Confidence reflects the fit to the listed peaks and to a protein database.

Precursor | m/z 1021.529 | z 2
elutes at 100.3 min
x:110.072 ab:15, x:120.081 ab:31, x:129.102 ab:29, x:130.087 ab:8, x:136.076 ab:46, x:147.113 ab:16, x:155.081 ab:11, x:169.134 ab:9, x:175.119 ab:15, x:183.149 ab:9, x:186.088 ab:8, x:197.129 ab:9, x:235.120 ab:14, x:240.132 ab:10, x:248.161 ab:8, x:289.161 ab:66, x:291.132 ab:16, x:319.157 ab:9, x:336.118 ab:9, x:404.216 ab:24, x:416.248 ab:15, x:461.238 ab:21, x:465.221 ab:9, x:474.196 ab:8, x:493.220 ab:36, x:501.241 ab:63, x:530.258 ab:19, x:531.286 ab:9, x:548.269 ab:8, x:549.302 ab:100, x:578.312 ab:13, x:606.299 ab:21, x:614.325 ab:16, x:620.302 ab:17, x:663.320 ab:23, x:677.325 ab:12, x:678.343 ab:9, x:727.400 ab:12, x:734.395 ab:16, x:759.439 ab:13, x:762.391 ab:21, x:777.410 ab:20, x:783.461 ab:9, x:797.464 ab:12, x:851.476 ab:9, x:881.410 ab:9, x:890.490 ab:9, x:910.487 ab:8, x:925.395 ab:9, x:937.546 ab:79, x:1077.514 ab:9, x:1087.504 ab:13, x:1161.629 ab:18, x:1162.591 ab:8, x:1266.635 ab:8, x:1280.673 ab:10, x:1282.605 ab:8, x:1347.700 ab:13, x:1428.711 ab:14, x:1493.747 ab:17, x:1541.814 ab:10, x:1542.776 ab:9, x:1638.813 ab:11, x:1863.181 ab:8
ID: [Formyl]-VYIGSFWSHPLLIPDNR
Conf.: probable, 85%
Modified residues: formylation on the N-terminus
Formula: C97H140N24O25
Intensity explained: 49%
Order taken from the database: V1-Y2, S8-H9, P10-L11, P14-D15
Matched peaks: [(175.119, "y1+"), (289.161, "y2+"), (501.241, "y4+"), (614.325, "y5+"), (727.400, "y6+"), (937.546, "y8+"), (1161.629, "y10+"), (1347.700, "y11+"), (1638.813, "y14+"), (291.132, "b2+"), (404.216, "b3+"), (461.238, "b4+"), (548.269, "b5+"), (881.410, "b7+"), (1428.711, "b12+"), (1541.814, "b13+"), (530.258, "b5-H2O+"), (677.325, "b6-H2O+"), (1087.504, "b9-H2O+"), (762.391, "b13-H2O++"), (235.120, "int HP"), (110.072, "Imm-H"), (120.081, "Imm-F"), (136.076, "Imm-Y")]

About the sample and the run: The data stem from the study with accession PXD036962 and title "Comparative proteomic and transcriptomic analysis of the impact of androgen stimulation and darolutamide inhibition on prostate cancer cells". The specimen is from Homo sapiens. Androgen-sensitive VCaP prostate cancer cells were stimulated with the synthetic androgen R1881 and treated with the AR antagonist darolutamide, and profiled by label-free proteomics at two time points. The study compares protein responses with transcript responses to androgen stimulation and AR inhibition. Conditions of this sample: strain: VCaP; material: prostate cancer cell line. The digest was prepared with trypsin. The measurements used Q Exactive Plus as the mass spectrometer and HCD for fragmentation.